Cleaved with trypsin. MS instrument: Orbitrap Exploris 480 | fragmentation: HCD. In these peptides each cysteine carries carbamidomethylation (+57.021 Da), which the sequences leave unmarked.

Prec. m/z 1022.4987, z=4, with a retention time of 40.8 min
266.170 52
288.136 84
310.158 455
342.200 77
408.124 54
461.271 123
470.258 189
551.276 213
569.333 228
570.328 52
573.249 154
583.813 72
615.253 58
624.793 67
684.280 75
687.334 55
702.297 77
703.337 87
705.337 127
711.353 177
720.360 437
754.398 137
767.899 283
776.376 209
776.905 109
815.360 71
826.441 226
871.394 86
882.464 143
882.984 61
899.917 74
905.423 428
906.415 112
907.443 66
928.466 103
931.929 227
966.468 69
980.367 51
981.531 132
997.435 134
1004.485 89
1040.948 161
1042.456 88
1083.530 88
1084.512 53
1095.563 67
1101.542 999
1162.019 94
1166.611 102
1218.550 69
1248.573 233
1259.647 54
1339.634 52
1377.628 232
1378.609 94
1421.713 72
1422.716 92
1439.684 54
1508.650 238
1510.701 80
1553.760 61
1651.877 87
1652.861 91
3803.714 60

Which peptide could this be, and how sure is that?
IEVQVGQQVNAGDTLVILESMK[Biotin]MEM[Oxidation]PVEAEDGGTVK (probable)

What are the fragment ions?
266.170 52 n/a
288.136 84 n/a
310.158 455 n/a
342.200 77 b3
408.124 54 internal MEM[Oxidation]
461.271 123 y5
470.258 189 b4
551.276 213 y11(2+)
569.333 228 b5
570.328 52 n/a
573.249 154 internal SMK[Biotin]
583.813 72 n/a
615.253 58 n/a
624.793 67 y12(2+)
684.280 75 n/a
687.334 55 y7-H2O
702.297 77 n/a
703.337 87 n/a
705.337 127 y7
711.353 177 n/a
720.360 437 n/a
754.398 137 b7
767.899 283 n/a
776.376 209 y8
776.905 109 n/a
815.360 71 n/a
826.441 226 n/a
871.394 86 n/a
882.464 143 b8
882.984 61 n/a
899.917 74 y15-CH4SO(2+)
905.423 428 y9
906.415 112 n/a
907.443 66 n/a
928.466 103 n/a
931.929 227 y15(2+)
966.468 69 n/a
980.367 51 n/a
981.531 132 b9
997.435 134 y16(2+)
1004.485 89 y10
1040.948 161 y17(2+)
1042.456 88 n/a
1083.530 88 y11-H2O
1084.512 53 y11-NH3
1095.563 67 b10
1101.542 999 y11
1162.019 94 y19(2+)
1166.611 102 b11
1218.550 69 y20(2+)
1248.573 233 y12
1259.647 54 n/a
1339.634 52 n/a
1377.628 232 y13
1378.609 94 n/a
1421.713 72 b14-H2O
1422.716 92 b14-H2O+i
1439.684 54 b14
1508.650 238 y14
1510.701 80 n/a
1553.760 61 n/a
1651.877 87 b16
1652.861 91 n/a
3803.714 60 n/a

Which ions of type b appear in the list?
b3, b4, b5, b7, b8, b9, b10, b11, b14 and b16.

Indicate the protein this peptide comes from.
Acetyl-CoA carboxylase biotin carboxyl carrier protein subunit (BHS09_27985, Q1A7N3), residues 15 to 50.